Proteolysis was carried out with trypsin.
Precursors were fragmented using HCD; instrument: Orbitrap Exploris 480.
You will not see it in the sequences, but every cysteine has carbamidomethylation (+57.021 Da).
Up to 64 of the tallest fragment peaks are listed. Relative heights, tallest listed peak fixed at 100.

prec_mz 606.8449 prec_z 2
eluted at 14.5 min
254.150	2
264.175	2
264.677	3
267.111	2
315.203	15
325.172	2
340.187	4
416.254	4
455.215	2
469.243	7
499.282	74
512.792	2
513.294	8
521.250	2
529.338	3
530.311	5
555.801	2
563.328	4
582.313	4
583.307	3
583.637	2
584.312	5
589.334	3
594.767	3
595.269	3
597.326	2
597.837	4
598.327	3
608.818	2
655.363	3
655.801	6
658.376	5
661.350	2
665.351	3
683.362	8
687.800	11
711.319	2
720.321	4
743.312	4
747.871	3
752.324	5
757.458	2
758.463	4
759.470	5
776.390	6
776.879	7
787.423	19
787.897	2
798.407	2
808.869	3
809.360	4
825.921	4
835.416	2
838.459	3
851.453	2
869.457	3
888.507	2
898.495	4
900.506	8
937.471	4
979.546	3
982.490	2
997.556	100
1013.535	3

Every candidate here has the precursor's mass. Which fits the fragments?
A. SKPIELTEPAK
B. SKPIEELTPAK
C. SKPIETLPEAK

Choice B (SKPIEELTPAK). In terms of matched b and y ions, the counts are 8 for A, 10 for B and 6 for C.

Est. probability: 99%
Ions assigned: 315.203 = y3, 416.254 = y4, 529.338 = y5, 658.376 = y6, 787.423 = y7, 900.506 = y8, 997.556 = y9, 499.282 = y9^2, 563.328 = y10^2, 898.495 = b8, 979.546 = y9-18, 597.837 = precursor-18^2, 598.327 = precursor-17^2, 340.187 = internal PIE, 582.313 = internal PIEEL, 683.362 = internal PIEELT